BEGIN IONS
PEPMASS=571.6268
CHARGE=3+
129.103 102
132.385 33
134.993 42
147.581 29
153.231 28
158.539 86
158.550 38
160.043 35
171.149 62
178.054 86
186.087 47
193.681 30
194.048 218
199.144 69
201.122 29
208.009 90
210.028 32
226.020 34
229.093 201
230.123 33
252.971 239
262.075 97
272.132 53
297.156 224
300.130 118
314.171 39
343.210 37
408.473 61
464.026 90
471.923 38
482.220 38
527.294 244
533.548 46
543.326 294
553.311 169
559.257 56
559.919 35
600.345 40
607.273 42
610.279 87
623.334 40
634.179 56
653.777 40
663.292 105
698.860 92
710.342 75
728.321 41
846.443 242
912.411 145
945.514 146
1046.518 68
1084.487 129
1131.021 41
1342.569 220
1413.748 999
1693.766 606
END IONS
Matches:
1) GGNAPAAKSDNGASNLLR: tentative, 60%
2) other: tentative, 40%
Measured neutral mass: 1711.859 Da
Annotation: b3 = 229.093, b4 = 300.130, y12^2 = 623.334, y14-NH3^2 = 698.860, y10 = 1046.518, y14 = 1413.748

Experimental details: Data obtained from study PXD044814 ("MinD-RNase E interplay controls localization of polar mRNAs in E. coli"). The biological material was derived from Escherichia coli. The sample: strain: chi1488 (minicell-producing); material: minicells (cell poles); extract: anti-GFP pull-down of MS2-GFP-bound RNA, on-bead tryptic digest. Digested with trypsin. Instrument used: Q Exactive Plus. Fragments with a clear isotope pattern were recalculated as singly charged ions.